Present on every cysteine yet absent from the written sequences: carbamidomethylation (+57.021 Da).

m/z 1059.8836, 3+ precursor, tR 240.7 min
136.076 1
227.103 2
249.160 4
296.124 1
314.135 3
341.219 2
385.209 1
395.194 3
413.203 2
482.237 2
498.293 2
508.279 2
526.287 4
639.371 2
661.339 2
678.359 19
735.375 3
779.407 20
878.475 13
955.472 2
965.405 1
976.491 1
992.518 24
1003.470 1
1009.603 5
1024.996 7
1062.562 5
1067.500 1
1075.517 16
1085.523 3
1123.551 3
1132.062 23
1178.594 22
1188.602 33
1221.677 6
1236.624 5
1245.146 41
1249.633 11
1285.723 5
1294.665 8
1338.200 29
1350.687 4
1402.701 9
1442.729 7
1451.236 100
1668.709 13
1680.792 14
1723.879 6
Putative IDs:
1. YIPESVLILTRPDENSTAWNVTPVSYGR (confidence 99%)
Elemental formula: C143H221N37O45 | Share of listed intensity explained: 85% | Bond coverage: 16 of 27 | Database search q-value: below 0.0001
Fragment matches:
* 1451.236 = y26++
* 1245.146 = y22++
* 1188.602 = y21++
* 1338.200 = y24++
* 992.518 = y9+
* 1132.062 = y20++
* 1178.594 = y10+
* 779.407 = y7+
* 678.359 = y6+
* 1075.517 = y19++
* 1680.792 = y15+
* 878.475 = y8+
* 1249.633 = y11+
* 1442.729 = y26-NH3++
* 1024.996 = y18++
* 1723.879 = b15-NH3+
* 1236.624 = y22-NH3++
* 1350.687 = y12+
* 526.287 = PESVL internal
* 249.160 = a2+
* 1123.551 = y20-NH3++
* 314.135 = PES internal
* 639.371 = PESVLI internal
* 227.103 = PE internal
* 482.237 = y4+
* 413.203 = PESV internal
* 136.076 = Imm-Y
* 296.124 = PES-H2O internal
* 385.209 = TPVS internal

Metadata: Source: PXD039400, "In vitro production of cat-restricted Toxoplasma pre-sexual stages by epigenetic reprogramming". Species listed for the study: Homo sapiens and Toxoplasma gondii RH. Experimental condition: strain: RH AP2XII-1 mAID / AP2XI-2 mAID; material: infected human foreskin fibroblast cells; genotype: AP2XII-1 and AP2XI-2 conditional double knockdown (auxin-inducible degron); treatment: indole-3-acetic acid (AP2 depletion); time: 48 h; medium: DMEM with 10% fetal bovine serum. Enzyme used for proteolysis: trypsin. Instrument = Q Exactive HF.